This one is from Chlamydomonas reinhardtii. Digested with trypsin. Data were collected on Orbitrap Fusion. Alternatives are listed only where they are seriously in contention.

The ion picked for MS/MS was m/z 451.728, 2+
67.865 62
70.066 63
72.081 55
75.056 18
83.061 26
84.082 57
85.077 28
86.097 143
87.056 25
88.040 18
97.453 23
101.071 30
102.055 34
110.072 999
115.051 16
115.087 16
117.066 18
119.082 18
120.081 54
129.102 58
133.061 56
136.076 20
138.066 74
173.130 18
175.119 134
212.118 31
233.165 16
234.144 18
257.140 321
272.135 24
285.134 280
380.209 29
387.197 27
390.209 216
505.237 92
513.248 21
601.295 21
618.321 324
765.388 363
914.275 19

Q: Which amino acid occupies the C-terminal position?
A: Arginine, i.e. R.

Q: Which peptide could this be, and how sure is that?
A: HFLDTNR [99%]

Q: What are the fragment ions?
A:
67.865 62 none
70.066 63 none
72.081 55 none
75.056 18 none
83.061 26 none
84.082 57 none
85.077 28 none
86.097 143 immonium L/I
87.056 25 immonium N
88.040 18 immonium D
97.453 23 none
101.071 30 none
102.055 34 none
110.072 999 immonium H
115.051 16 none
115.087 16 none
117.066 18 none
119.082 18 none
120.081 54 immonium F
129.102 58 none
133.061 56 none
136.076 20 none
138.066 74 none
173.130 18 none
175.119 134 y1
212.118 31 none
233.165 16 none
234.144 18 none
257.140 321 a2
272.135 24 y2-NH3
285.134 280 b2
380.209 29 b3-H2O
387.197 27 none
390.209 216 y3
505.237 92 y4
513.248 21 b4
601.295 21 y5-NH3
618.321 324 y5
765.388 363 y6
914.275 19 none

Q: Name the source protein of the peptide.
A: Aminotransferase class I/classII large domain-containing protein (CHLRE_06g306400v5, A0A2K3DRG3), residues 307 to 313.

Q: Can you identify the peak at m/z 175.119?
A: The peak at m/z 175.119 belongs to y1, i.e. the last residue (R), charge 1+.

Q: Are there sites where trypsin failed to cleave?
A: Missed cleavages: none.